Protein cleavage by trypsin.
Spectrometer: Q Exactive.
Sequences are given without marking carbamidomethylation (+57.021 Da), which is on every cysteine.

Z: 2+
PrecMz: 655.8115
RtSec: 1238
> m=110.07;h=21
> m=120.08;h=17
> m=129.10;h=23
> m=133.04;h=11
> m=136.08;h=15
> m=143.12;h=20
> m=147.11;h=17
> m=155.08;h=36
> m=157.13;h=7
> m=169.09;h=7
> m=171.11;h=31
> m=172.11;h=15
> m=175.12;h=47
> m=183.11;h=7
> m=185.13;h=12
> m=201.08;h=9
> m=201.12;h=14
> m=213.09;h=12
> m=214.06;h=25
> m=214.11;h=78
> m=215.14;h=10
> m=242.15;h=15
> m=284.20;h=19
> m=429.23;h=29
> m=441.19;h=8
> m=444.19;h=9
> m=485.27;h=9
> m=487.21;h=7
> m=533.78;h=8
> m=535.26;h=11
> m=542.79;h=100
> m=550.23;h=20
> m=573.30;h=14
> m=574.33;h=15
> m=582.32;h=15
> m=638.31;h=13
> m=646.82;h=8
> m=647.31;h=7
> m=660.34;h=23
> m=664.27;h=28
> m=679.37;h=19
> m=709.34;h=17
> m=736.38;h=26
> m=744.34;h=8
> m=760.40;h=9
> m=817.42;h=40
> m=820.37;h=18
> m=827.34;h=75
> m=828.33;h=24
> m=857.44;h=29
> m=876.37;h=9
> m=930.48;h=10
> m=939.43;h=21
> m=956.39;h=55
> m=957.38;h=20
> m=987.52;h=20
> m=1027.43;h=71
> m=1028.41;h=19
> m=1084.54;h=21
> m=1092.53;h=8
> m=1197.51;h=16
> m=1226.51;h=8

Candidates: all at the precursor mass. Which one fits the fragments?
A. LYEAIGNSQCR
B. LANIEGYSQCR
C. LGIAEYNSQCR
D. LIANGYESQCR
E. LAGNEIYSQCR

It is C, LGIAEYNSQCR.

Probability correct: 99%
Fragment annotation: immonium C(cam) = 133.04; immonium Y = 136.08; a2 = 143.12; b2 = 171.11; y1 = 175.12; GIA internal = 242.15; b3 = 284.20; y4 = 550.23; y5 = 664.27; b7-17 = 744.34; y6 = 827.34; y7 = 956.39; y8 = 1027.43; y10 = 1197.51